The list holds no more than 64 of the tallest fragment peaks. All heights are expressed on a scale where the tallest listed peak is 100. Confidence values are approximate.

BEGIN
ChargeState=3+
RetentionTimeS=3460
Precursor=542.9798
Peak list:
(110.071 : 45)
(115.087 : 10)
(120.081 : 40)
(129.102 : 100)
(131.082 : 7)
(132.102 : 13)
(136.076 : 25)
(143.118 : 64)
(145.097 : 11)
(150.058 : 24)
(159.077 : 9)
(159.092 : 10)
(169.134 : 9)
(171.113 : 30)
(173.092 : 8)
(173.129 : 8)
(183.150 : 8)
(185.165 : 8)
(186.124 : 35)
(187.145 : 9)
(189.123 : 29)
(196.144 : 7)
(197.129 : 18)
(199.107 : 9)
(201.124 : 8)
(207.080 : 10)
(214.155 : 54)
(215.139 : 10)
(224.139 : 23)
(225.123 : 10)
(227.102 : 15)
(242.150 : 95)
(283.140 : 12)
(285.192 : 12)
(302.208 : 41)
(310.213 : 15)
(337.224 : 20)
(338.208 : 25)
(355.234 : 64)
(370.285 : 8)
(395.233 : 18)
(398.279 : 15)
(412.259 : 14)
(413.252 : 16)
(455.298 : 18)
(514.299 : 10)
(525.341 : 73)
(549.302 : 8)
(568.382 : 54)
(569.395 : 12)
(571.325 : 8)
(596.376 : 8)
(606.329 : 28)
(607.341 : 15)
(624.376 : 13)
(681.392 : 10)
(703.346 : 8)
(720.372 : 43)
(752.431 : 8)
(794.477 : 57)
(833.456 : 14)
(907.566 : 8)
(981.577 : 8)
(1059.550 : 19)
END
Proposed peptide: AVGKVIPELNGKLTGM
How sure: toss-up
Lower-ranked matches: AVGKVLPELNGKLTGM, toss-up
Neutral mass: 1625.918 Da
Assigned peaks (best match): 150.06 y1, 207.08 y2, 549.30 y5, 606.33 y6, 720.37 y7, 833.46 y8, 1059.55 y10, 171.11 b2, 455.30 b5, 568.38 b6, 794.48 b8, 907.57 b9, 703.35 y7-NH3, 143.12 a2, 285.19 int(VGK), 310.21 int(VIP), 398.28 int(GKVI), 413.25 int(LNGK)

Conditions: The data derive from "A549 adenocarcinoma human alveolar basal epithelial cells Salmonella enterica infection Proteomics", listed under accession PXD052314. Species in the dataset: Escherichia coli and Homo sapiens. The sample: strain: A549; material: cells. The samples were not digested with a protease. Fragmentation was carried out by HCD, with Orbitrap Exploris 480 as the instrument.